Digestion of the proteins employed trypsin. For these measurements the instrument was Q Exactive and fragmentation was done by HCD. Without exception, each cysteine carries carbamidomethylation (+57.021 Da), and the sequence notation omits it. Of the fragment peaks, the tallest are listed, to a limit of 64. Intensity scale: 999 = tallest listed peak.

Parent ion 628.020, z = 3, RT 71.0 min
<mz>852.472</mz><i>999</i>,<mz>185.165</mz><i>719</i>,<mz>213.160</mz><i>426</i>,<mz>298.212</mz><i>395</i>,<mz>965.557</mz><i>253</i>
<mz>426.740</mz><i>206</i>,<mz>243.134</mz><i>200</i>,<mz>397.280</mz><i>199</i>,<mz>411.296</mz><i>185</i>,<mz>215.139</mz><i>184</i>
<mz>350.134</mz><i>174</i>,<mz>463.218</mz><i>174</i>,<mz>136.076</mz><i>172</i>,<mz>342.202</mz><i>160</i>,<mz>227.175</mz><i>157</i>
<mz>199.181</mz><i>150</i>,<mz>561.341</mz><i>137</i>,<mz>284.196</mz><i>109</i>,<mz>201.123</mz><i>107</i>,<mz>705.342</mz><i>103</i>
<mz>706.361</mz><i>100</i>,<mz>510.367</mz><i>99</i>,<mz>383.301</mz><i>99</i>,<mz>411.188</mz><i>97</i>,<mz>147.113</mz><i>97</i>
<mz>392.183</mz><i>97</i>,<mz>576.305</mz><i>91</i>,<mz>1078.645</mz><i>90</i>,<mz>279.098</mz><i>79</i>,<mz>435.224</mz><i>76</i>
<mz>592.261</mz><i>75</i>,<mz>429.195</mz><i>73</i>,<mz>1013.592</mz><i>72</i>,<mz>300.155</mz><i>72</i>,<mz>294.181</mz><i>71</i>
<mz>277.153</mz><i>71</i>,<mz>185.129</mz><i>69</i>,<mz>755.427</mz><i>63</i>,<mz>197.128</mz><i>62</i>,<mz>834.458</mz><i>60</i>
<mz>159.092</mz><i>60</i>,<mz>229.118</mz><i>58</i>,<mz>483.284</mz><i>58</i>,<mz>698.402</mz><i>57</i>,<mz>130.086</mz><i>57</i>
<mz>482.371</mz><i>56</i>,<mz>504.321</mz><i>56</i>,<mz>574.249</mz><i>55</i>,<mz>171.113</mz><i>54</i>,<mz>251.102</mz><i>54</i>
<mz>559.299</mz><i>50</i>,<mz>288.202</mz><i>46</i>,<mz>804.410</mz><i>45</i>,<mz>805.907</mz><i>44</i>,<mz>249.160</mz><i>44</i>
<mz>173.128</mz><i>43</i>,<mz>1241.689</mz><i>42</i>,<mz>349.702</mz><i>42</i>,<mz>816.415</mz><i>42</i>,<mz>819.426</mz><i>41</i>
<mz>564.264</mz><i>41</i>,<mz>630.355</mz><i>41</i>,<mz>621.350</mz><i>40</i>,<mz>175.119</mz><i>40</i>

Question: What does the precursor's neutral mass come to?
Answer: 1881.038 Da, from (m/z − 1.00728) × 3.

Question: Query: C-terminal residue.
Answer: Lysine (K)

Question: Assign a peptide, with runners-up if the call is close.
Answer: VLELADYIIPGHGPIFK
Assignment confidence: 99%
Not ruled out: none in contention

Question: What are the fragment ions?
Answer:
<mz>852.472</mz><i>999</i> [y8+],<mz>185.165</mz><i>719</i> [a2+],<mz>213.160</mz><i>426</i> [b2+],<mz>298.212</mz><i>395</i> [unknown],<mz>965.557</mz><i>253</i> [y9+]
<mz>426.740</mz><i>206</i> [y8++],<mz>243.134</mz><i>200</i> [internal-LE],<mz>397.280</mz><i>199</i> [unknown],<mz>411.296</mz><i>185</i> [unknown],<mz>215.139</mz><i>184</i> [internal-LE-CO]
<mz>350.134</mz><i>174</i> [internal-ADY],<mz>463.218</mz><i>174</i> [internal-LADY],<mz>136.076</mz><i>172</i> [Imm-Y],<mz>342.202</mz><i>160</i> [b3+],<mz>227.175</mz><i>157</i> [internal-II]
<mz>199.181</mz><i>150</i> [internal-II-CO],<mz>561.341</mz><i>137</i> [y5+],<mz>284.196</mz><i>109</i> [unknown],<mz>201.123</mz><i>107</i> [unknown],<mz>705.342</mz><i>103</i> [unknown]
<mz>706.361</mz><i>100</i> [unknown],<mz>510.367</mz><i>99</i> [unknown],<mz>383.301</mz><i>99</i> [unknown],<mz>411.188</mz><i>97</i> [unknown],<mz>147.113</mz><i>97</i> [y1+]
<mz>392.183</mz><i>97</i> [internal-DYI],<mz>576.305</mz><i>91</i> [unknown],<mz>1078.645</mz><i>90</i> [y10+],<mz>279.098</mz><i>79</i> [internal-DY],<mz>435.224</mz><i>76</i> [unknown]
<mz>592.261</mz><i>75</i> [unknown],<mz>429.195</mz><i>73</i> [internal-ELAD],<mz>1013.592</mz><i>72</i> [unknown],<mz>300.155</mz><i>72</i> [internal-LAD],<mz>294.181</mz><i>71</i> [y2+]
<mz>277.153</mz><i>71</i> [y2-NH3+],<mz>185.129</mz><i>69</i> [internal-LA],<mz>755.427</mz><i>63</i> [y7+],<mz>197.128</mz><i>62</i> [unknown],<mz>834.458</mz><i>60</i> [unknown]
<mz>159.092</mz><i>60</i> [unknown],<mz>229.118</mz><i>58</i> [unknown],<mz>483.284</mz><i>58</i> [y9++],<mz>698.402</mz><i>57</i> [y6+],<mz>130.086</mz><i>57</i> [y1-NH3+]
<mz>482.371</mz><i>56</i> [unknown],<mz>504.321</mz><i>56</i> [y4+],<mz>574.249</mz><i>55</i> [unknown],<mz>171.113</mz><i>54</i> [unknown],<mz>251.102</mz><i>54</i> [internal-DY-CO]
<mz>559.299</mz><i>50</i> [internal-PGHGPI],<mz>288.202</mz><i>46</i> [unknown],<mz>804.410</mz><i>45</i> [b7+],<mz>805.907</mz><i>44</i> [unknown],<mz>249.160</mz><i>44</i> [unknown]
<mz>173.128</mz><i>43</i> [unknown],<mz>1241.689</mz><i>42</i> [y11+],<mz>349.702</mz><i>42</i> [y6++],<mz>816.415</mz><i>42</i> [unknown],<mz>819.426</mz><i>41</i> [unknown]
<mz>564.264</mz><i>41</i> [unknown],<mz>630.355</mz><i>41</i> [unknown],<mz>621.350</mz><i>40</i> [y11++],<mz>175.119</mz><i>40</i> [unknown]

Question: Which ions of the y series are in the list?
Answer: y1, y2, y4, y5, y6, y7, y8, y9, y10 and y11.